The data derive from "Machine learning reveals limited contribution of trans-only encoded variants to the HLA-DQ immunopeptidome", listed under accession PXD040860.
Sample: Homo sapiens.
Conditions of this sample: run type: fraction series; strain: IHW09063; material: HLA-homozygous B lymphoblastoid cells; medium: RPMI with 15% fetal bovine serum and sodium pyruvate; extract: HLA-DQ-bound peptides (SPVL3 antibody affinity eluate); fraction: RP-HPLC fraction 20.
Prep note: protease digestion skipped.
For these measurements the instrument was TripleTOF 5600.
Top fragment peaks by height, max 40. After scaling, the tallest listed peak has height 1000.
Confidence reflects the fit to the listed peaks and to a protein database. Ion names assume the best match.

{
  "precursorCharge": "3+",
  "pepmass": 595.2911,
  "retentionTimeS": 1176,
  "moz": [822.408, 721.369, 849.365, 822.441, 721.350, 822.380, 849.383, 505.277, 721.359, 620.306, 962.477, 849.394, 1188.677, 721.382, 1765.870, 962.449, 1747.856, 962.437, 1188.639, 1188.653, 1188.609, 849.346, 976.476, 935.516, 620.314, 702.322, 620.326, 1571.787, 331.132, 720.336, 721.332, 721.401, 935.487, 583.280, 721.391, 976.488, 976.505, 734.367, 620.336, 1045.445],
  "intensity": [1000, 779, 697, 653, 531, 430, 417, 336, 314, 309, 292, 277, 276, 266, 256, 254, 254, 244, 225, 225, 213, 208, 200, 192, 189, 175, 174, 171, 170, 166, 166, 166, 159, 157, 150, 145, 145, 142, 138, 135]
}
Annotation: 505.277 (y4); 620.306 (y5 +D); 721.359 (y6 +T); 822.408 (y7 +T); 935.487 (y8 +L); 1571.787 (y13); 720.336 (b6); 849.365 (b7 +E); 962.449 (b8 +L); 702.322 (b6-H2O)
Sequences that fit:
1. DPDKTYELTTDNMLK, very strong
Elemental formula: C76H122N18O29S; Calculated mass: 1782.8346 Da; Error: +9.5 ppm; Matched intensity: 31%; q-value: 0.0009; Source protein: E3 ubiquitin-protein ligase RNF213 (RNF213, Q63HN8); Order taken from the database: D1-P2, D3-Y6, N12-K15